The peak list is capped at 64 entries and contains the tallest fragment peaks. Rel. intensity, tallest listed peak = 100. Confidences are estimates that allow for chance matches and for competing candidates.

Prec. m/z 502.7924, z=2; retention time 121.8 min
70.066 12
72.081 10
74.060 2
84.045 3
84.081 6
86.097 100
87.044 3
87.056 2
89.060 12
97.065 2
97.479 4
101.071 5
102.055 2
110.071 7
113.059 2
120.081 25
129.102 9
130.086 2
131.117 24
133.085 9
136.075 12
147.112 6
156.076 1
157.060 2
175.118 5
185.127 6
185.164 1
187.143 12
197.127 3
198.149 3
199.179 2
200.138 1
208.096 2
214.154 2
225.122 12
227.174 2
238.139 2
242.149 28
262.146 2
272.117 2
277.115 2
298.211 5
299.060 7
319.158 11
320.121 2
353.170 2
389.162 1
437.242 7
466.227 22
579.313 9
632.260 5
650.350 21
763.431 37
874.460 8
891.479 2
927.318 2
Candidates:
1) LQIALFGDK: 0.99
Mods: none | Precursor mass error: +0.0 ppm | Explained intensity: 67% | Taxon: Saccharomyces cerevisiae | Order not shown by the fragments: G7-D8
Fragment annotation: imm(Q-17) = 84.045, imm(K-17) = 84.081, imm(L/I) = 86.097, imm(Q) = 101.071, imm(F) = 120.081, y(1)-18 = 129.102, y(1)-17 = 130.086, y(1) = 147.112, int. IA = 185.127, a(2) = 214.154, b(2)-17 = 225.122, b(2) = 242.149, int. IAL = 298.211, y(3) = 319.158, int. FGD = 320.121, y(8)-18^2 = 437.242, y(4) = 466.227, y(5) = 579.313, y(6) = 650.350, y(7) = 763.431, y(8)-17 = 874.460, y(8) = 891.479

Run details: Organism: Saccharomyces cerevisiae. Conditions of this sample: material: whole cell lysate, affinity pulldown eluate; medium: YPD; time: mid-exponential phase. enzyme=trypsin. Acquired on Q Exactive.